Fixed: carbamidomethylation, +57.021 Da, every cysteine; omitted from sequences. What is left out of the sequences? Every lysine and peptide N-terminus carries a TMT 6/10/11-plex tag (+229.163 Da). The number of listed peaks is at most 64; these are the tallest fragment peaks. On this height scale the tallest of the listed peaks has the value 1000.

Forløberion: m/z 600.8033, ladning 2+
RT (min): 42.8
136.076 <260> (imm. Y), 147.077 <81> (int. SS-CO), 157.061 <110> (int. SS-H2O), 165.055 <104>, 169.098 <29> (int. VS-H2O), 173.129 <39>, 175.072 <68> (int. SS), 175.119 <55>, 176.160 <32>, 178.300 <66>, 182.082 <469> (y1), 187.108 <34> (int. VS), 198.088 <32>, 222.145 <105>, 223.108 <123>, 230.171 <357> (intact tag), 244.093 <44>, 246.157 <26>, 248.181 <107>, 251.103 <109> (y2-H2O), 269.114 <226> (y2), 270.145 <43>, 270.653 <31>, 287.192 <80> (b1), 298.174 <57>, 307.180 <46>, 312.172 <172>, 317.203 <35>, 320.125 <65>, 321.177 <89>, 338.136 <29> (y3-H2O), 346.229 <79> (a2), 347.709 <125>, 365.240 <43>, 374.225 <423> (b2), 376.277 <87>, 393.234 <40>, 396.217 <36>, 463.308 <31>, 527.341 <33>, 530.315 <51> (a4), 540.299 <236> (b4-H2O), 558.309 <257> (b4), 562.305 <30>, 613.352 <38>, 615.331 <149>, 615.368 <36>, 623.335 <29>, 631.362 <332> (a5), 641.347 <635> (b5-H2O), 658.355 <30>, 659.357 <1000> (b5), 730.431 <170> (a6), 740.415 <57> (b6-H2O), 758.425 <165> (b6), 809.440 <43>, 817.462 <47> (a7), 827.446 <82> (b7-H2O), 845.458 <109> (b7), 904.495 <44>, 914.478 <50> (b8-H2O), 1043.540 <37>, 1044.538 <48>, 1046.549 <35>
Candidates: {"GSPSTVSSSY": "99%"}
Elemental formula: C48[13C]4H82N11[15N]O20
Bonds covered: 8 of 9
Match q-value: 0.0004
Neutral mass: 1199.592 Da
Termini: one end was not made by the enzyme
Order not shown by the fragments: P3-S4

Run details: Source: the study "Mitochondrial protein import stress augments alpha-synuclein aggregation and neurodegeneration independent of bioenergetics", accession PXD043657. The sample material stems from Mus musculus. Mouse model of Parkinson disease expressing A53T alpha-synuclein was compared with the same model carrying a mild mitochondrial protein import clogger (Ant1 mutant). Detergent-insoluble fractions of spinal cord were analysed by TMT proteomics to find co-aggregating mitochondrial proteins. Recorded for this sample: material: spinal cord, Triton X-100 insoluble fraction; extract: 0.5% Triton X-100 insoluble fraction. Enzyme: trypsin. Instrument = Orbitrap Fusion Lumos.